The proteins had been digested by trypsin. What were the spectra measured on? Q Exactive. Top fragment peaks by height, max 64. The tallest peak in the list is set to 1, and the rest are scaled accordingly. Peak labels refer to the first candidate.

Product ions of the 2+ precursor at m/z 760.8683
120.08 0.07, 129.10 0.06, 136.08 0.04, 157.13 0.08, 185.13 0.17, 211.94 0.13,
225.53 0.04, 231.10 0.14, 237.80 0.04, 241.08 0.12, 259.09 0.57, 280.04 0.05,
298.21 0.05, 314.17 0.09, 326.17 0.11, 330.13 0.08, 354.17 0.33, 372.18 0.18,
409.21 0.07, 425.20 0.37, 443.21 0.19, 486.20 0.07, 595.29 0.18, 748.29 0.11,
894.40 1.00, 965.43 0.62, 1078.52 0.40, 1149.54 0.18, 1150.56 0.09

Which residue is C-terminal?
Lysine, written K.

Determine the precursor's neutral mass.
Computed: 1519.722 Da. Method: (m/z − 1.00728) × 2.

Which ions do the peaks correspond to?
409.21: y3 +FDK, 595.29: y4 +W, 894.40: y7 +PSD, 965.43: y8 +A, 1078.52: y9 +L, 259.09: b2 +EE, 372.18: b3 +I, 443.21: b4 +A, 129.10: y1-H2O, 241.08: b2-H2O, 354.17: b3-H2O, 425.20: b4-H2O, 231.10: a2, 157.13: IA-CO internal, 185.13: IA internal, 298.21: IAL internal, 314.17: EIA internal, 486.20: PSDW internal, 748.29: PSDWFD internal, 120.08: imm(F)

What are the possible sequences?
EEIALAPSDWFDK (99%)

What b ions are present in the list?
b2, b3 and b4.

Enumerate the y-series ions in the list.
y3, y4, y7, y8 and y9.

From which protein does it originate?
Sucrose-6-phosphate hydrolase (sacA, P07819), residues 86 to 98.